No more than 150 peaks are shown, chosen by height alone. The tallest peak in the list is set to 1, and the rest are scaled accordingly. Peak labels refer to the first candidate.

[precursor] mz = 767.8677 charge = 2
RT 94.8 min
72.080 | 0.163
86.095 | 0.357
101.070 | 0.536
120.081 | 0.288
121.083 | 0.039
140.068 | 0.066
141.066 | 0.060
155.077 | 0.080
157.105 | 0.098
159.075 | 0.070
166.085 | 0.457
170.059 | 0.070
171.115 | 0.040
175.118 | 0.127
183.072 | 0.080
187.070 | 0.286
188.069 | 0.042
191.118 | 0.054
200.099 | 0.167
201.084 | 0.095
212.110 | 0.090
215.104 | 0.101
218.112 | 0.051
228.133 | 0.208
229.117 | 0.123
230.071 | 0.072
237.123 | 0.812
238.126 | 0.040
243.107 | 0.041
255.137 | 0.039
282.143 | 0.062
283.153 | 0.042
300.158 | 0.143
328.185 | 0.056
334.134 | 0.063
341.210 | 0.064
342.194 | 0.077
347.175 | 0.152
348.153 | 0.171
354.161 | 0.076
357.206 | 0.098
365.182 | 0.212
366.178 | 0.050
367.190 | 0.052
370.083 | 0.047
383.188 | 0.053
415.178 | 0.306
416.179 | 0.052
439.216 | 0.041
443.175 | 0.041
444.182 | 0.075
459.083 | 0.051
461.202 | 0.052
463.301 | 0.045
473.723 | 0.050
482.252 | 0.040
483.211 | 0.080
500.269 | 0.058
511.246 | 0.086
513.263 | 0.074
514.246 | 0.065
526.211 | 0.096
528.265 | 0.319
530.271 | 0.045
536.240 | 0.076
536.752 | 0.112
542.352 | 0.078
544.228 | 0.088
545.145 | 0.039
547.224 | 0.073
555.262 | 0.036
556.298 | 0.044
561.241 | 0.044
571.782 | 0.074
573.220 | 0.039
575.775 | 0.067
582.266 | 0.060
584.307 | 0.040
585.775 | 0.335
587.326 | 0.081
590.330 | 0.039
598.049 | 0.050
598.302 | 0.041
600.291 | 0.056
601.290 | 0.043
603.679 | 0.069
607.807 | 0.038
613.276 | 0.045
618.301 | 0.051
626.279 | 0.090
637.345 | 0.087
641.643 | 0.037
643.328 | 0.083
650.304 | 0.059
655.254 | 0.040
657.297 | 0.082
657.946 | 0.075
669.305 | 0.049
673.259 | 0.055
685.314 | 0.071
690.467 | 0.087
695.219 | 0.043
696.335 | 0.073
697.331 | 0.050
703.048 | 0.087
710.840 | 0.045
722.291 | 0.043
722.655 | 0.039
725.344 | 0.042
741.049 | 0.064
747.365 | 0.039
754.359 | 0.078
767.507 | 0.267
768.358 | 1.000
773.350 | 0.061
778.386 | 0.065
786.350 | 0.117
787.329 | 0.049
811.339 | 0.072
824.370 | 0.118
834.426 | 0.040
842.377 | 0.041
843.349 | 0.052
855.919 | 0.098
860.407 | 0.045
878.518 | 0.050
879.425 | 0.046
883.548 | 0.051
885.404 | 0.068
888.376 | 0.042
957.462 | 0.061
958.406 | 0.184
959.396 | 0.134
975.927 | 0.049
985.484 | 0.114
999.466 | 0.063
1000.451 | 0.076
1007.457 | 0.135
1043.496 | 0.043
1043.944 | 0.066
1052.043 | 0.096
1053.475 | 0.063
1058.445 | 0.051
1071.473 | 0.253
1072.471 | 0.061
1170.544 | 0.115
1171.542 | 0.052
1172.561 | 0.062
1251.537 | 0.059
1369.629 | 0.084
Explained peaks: 166.085 y_1 +F; 237.123 y_2 +A; 365.182 y_3 +Q; 1007.457 y_9; 187.070 b_2 +DA; 300.158 b_3 +L; 415.178 b_4 +D; 528.265 b_5 +I; 657.297 b_6 +E; 786.350 b_7 +E; 958.406 b_9 +GD; 1071.473 b_10 +L; 1170.544 b_11 +V; 1369.629 b_13 +QA; 348.153 y_3-NH3; 860.407 y_8-H2O; 282.143 b_3-H2O; 1053.475 b_10-H2O; 159.075 a_2; 500.269 a_5; 200.099 internal QA; 228.133 internal VQ; 229.117 internal LD; 328.185 internal DLV; 72.080 immonium V; 86.095 immonium L/I; 101.070 immonium Q; 120.081 immonium F; 121.083 immonium F M+1; 238.126 y_2 M+1; 416.179 b_4 M+1; 1072.471 b_10 M+1; 1171.542 b_11 M+1
Assignment: DALDIEEGDLVQAF
P(correct): 99%
Next best: none found
Elemental formula: C67H103N15O26 | Calculated monoisotopic mass: 1533.7199 Da | Precursor mass error: +0.6 ppm | Share of listed intensity explained: 41% | Backbone bonds with an ion: 11 of 13 | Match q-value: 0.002 | From protein: Poly(3-hydroxyalkanoate) granule-associated 12 kDa protein (gap12, I3R9Z1) | Protein's organism: Haloferax mediterranei | Neutral mass: 1533.721 Da | Peptide ends: one end was not made by the enzyme | Stretches of unproven order: D1-A2, G8-D9

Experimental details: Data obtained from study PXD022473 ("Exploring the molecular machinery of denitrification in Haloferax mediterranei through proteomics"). The sample originates from Haloferax mediterranei ATCC 33500. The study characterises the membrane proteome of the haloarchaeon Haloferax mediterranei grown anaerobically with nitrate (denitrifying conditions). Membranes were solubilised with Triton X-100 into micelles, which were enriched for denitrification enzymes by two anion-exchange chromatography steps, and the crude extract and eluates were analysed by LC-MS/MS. Digestion protease: trypsin. Precursor fragmentation: CID.